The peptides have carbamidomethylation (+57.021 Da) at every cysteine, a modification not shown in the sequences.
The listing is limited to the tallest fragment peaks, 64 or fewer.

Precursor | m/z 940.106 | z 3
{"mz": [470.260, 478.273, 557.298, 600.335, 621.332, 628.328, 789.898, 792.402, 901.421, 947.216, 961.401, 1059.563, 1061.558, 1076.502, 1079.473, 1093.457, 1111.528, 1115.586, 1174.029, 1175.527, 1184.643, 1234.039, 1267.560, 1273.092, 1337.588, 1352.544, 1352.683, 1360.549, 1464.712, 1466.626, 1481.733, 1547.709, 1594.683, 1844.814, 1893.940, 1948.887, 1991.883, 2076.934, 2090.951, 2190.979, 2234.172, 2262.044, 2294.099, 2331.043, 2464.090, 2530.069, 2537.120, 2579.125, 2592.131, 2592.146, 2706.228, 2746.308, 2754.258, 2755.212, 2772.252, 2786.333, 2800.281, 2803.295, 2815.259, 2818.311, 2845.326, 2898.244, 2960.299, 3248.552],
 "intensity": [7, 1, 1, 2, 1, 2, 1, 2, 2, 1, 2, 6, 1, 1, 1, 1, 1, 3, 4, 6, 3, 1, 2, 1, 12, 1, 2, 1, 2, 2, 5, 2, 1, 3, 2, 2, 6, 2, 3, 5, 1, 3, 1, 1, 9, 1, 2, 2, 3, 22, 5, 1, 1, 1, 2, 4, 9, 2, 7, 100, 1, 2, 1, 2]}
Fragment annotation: nothing assigned
Call: none found

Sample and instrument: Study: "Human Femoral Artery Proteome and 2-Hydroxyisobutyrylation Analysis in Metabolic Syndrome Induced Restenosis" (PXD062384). The analysed material came from Homo sapiens. Peptides were produced with trypsin as the protease. Instrument | timsTOF Pro. Processing: isotope clusters collapsed and converted to charge 1; other peaks left as measured.